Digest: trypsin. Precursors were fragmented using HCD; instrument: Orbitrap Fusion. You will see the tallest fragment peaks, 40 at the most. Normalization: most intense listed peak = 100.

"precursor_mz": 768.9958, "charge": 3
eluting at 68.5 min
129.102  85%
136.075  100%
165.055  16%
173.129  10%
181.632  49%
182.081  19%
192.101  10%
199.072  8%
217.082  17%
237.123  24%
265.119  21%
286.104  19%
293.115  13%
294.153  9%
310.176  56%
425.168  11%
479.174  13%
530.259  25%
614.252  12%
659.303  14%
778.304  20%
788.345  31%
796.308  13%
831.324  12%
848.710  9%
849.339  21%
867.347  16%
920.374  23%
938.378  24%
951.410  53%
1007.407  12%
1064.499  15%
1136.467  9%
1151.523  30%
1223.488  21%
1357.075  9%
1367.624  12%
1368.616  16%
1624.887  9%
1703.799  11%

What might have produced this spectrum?
YTGGASGDSAASESLYEEGYKY
Est. probability: 99%

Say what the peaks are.
mz,ion
136.075,Y immonium
182.081,y1
199.072,int. SE-H2O
217.082,int. SE
237.123,y3++
265.119,b2
293.115,int. YE
310.176,y2
479.174,int. YEEG
530.259,y4
659.303,y5
778.304,b9-H2O
788.345,y6
796.308,b9
849.339,b10-H2O
867.347,b10
920.374,b11-H2O
938.378,b11
951.410,y7
1007.407,b12-H2O
1064.499,y8
1151.523,y9
1223.488,b14-H2O

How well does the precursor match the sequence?
Theoretical m/z = 768.9975, thus error = -2.2 ppm.

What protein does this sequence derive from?
Fructose-bisphosphate aldolase 5, cytosolic (FBA5, O65581), residues 337 to 358.

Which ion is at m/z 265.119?
m/z 265.119 represents b2, namely the first 2 residues (YT), charge 1+.

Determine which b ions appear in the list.
b2, b9, b10 and b11.